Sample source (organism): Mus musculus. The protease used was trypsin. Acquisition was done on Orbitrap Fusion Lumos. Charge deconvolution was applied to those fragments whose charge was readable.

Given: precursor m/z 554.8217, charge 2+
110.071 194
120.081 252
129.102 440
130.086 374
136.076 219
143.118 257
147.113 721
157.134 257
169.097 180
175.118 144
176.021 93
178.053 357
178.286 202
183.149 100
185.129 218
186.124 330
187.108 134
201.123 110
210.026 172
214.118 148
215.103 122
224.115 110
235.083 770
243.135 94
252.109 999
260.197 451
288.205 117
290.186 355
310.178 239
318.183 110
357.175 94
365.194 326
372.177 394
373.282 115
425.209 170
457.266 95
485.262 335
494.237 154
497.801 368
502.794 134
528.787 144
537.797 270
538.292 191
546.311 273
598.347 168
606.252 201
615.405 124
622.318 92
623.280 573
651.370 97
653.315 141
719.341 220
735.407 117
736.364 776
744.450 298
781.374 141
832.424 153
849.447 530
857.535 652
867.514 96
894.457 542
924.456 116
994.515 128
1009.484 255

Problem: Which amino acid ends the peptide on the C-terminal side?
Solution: Lysine, written K.

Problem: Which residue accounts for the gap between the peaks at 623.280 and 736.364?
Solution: Measured gap 113.084 versus residue mass 113.084: a match to leucine or isoleucine (L/I).

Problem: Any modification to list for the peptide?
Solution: No, none to report.

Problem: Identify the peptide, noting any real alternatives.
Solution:
- NHLEEILIK 99%

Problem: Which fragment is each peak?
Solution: 110.071: immonium H, 129.102: y1-H2O, 130.086: y1-NH3, 147.113: y1, 224.115: a2, 235.083: b2-NH3, 243.135: internal LE, 252.109: b2, 260.197: y2, 365.194: b3, 372.177: internal LEE, 373.282: y3, 485.262: internal LEEI, 494.237: b4, 497.801: y8^2, 546.311: parent-NH3^2, 606.252: b5-NH3, 615.405: y5, 623.280: b5, 719.341: b6-NH3, 736.364: b6, 744.450: y6, 832.424: b7-NH3, 849.447: b7, 857.535: y7

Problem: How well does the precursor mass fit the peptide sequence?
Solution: Compared with the calculated m/z (554.8217), the error amounts to 0.0 ppm.

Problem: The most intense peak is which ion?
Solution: m/z 252.109 = b2; the first 2 residues (NH), charge 1+.

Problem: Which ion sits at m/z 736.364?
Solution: The signal at m/z 736.364 is annotated b6: the first 6 residues (NHLEEI), charge 1+.